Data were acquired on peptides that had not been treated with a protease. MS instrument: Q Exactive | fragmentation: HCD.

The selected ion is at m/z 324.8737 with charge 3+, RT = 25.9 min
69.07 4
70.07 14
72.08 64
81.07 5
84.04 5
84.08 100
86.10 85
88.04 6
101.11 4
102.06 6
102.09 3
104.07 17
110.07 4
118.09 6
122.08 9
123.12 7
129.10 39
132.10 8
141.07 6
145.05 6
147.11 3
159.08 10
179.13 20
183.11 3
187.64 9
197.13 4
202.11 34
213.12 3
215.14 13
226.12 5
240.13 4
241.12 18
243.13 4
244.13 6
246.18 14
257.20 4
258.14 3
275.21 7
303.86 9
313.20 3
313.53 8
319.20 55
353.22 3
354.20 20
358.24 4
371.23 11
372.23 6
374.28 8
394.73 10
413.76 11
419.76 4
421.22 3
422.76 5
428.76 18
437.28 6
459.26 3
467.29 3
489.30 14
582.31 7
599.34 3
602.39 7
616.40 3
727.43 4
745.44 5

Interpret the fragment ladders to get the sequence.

The precursor at m/z 324.8737 with charge 3+ has a neutral mass of 971.599 Da.

With water plus a proton (19.018) as the starting point, the y ladder from the C-terminus reads:
y1 118.09: +99.07 = V
y2 246.18: +128.09 = K
y3 374.28: +128.10 = K
y4 489.30: +115.02 = D
y5 602.39: +113.09 = L/I
Beyond the last y ion, up to the whole peptide (MH+): 370.22 = a gap (residues unknown)

The b series goes from the N-terminus, and its starting value is a proton (1.007):
b2 258.14: +257.13 = a mass that would fit A + W, or E + K, or R + T
b3 371.23: +113.09 = L/I
b5 599.34: +228.11 = a mass that would fit D + L/I, or E + V, or M + P
b6 727.43: +128.09 = K
What remains between the final b ion and the whole peptide (MH+, less water)? 227.17 = a mass that would fit K + V

That gives [gap 257.13]LLDKKV; these steps do not settle the rest. L = Leu or Ile.

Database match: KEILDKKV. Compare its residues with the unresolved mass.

KE accounts for the 257.13 gap (calc. 257.138).
Peptide mass: 971.602 Da (calculated).

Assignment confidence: 0.99
Assignments: 118.09: y1, 246.18: y2, 374.28: y3, 187.64: y3²⁺, 489.30: y4, 602.39: y5, 358.24: y6²⁺, 422.76: y7²⁺, 258.14: b2, 371.23: b3, 599.34: b5, 727.43: b6, 179.13: y3-NH3²⁺, 413.76: y7-H2O²⁺, 240.13: b2-H2O, 241.12: b2-NH3, 353.22: b3-H2O, 354.20: b3-NH3, 467.29: b4-NH3, 582.31: b5-NH3, 419.76: b7-NH3²⁺, 101.11: a1, 319.20: precursor-NH3³⁺, 215.14: internal-EI-CO, 243.13: internal-EI, 244.13: internal-DK, 257.20: internal-KK, 372.23: internal-DKK, 72.08: V immonium, 84.04: E-H2O immonium, 84.08: K-NH3 immonium, 86.10: L/I immonium, 88.04: D immonium, 102.06: E immonium